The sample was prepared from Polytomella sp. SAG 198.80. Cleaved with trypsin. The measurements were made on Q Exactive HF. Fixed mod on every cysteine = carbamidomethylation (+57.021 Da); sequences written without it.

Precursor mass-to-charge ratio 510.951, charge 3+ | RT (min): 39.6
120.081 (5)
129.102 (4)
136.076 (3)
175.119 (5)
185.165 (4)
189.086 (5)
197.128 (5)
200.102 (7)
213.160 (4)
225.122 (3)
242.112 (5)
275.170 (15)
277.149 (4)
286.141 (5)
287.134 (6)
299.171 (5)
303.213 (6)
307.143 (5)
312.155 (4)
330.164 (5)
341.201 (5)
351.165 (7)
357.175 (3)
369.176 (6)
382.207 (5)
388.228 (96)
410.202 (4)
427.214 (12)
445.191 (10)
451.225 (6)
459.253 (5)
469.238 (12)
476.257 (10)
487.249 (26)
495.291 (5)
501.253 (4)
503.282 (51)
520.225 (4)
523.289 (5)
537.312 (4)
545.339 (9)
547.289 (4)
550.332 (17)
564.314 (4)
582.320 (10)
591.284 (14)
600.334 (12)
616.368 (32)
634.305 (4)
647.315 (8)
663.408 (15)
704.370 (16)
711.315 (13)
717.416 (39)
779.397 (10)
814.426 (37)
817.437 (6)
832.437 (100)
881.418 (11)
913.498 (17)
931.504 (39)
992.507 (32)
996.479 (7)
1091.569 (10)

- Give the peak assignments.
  [(129.10, "y1-H2O"), (185.17, "int VL-CO"), (189.09, "b2"), (200.10, "int AQ"), (213.16, "int VL"), (242.11, "b3-H2O"), (275.17, "y3"), (286.14, "int DLG"), (287.13, "int SAQ"), (299.17, "int AQV"), (312.16, "int DTI-H2O"), (330.16, "int DTI"), (357.18, "int DLGA"), (445.19, "int DTID"), (459.25, "a5"), (469.24, "b5-H2O"), (487.25, "b5"), (503.28, "y5"), (582.32, "b6-H2O"), (600.33, "b6"), (616.37, "y6"), (717.42, "y7"), (814.43, "b8"), (832.44, "y8"), (913.50, "y9-H2O"), (931.50, "y9")]

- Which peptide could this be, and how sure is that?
    TSAQVLVDTIDLGAK (confidence 99%)

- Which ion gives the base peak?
  At m/z 832.437: y8, corresponding to the last 8 residues (DTIDLGAK), charge 1+.

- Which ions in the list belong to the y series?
  y3, y5, y6, y7, y8 and y9.

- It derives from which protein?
  3-hydroxyacyl-CoA dehydrogenase (PPAR00522_LOCUS4198, A0A7S0UTE4, Polytomella parva), residues 467 to 481.

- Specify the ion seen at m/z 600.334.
  At m/z 600.334: b6, corresponding to the first 6 residues (TSAQVL), charge 1+.